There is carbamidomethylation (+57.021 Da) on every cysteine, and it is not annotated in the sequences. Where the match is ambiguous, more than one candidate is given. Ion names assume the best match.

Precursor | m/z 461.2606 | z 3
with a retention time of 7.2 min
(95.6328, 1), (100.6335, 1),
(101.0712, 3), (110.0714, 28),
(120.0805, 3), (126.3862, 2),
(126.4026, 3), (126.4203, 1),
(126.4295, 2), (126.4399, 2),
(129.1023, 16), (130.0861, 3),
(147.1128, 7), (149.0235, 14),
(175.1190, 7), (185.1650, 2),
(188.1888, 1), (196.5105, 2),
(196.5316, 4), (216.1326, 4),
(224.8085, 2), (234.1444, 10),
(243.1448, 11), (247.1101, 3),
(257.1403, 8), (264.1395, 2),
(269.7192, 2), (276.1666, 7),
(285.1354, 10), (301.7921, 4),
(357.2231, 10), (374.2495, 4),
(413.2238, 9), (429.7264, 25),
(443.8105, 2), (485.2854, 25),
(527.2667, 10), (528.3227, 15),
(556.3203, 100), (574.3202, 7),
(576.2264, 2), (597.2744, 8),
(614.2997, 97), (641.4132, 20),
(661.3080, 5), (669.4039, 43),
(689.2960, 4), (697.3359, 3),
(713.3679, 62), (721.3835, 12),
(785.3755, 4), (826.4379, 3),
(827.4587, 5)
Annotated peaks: 175.1190 is y1 +R | 276.1666 is y2 +T | 413.2238 is y3 +H | 527.2667 is y4 +N | 264.1395 is y4^2 | 614.2997 is y5 +S | 713.3679 is y6 +V | 357.2231 is b3 +RTV | 485.2854 is b4 +Q | 243.1448 is b4^2 | 556.3203 is b5 +A | 669.4039 is b6 +L | 597.2744 is y5-NH3 | 528.3227 is a5 | 641.4132 is a6 | 101.0712 is imm Q | 110.0714 is imm H
Putative IDs:
#1 RTVQALVSNHTR 0.99
Mods: none | Elemental formula: C57H100N22O18 | Mass error: +1.0 ppm | Share of listed intensity explained: 71% | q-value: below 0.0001 | Observed mass: 1380.760 Da

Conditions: This sample is of Sordaria macrospora origin. Sample details: strain: R19027 (wild type); genotype: wild type; genome: PRJNA391581; material: mycelium; time: 7 days; medium: BMM liquid medium; method: trypsin digestion, pH 8. Proteolysis: trypsin.